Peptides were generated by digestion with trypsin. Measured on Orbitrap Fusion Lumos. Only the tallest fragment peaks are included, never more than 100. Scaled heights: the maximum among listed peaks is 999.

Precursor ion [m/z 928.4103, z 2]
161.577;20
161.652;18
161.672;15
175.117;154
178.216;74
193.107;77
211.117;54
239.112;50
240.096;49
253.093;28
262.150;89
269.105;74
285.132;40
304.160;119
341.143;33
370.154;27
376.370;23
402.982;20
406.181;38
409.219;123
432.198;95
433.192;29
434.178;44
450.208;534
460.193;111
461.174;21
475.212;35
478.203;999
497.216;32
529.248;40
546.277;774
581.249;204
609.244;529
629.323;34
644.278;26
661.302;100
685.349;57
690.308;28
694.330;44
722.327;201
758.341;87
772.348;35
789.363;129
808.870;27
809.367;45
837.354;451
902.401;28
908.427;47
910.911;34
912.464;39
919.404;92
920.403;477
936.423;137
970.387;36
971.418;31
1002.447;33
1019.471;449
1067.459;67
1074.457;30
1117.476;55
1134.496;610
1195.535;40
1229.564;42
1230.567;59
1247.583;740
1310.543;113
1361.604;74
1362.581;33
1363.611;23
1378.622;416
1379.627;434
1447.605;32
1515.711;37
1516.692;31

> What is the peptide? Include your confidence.
(-17.03)-QQTHMLDVMQDHFSR, 99%

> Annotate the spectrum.
175.12,y1
211.12,internal-TH-CO
239.11,internal-TH
240.10,b2
253.09,internal-DH
262.15,y2
269.11,internal-HM
285.13,internal-HF
341.14,b3
370.15,internal-THM
409.22,y3
450.21,a4
460.19,b4-H2O
461.17,b4-NH3
478.20,b4
497.22,internal-HMLD
529.25,y4-NH3
546.28,y4
581.25,a5
609.24,b5
644.28,y5-NH3
661.30,y5
694.33,a6
722.33,b6
758.34,y12^2
789.36,y6
808.87,y13^2
809.37,y13^2+i
837.35,b7
902.40,y7-H2O
908.43,a8
919.40,precursor-H2O^2
920.40,y7
936.42,b8
1002.45,y8-NH3
1019.47,y8
1067.46,b9
1117.48,y9-NH3
1134.50,y9
1229.56,y10-H2O
1230.57,y10-NH3
1247.58,y10
1310.54,b11
1361.60,y11-NH3
1378.62,y11
1379.63,y11+i
1447.61,b12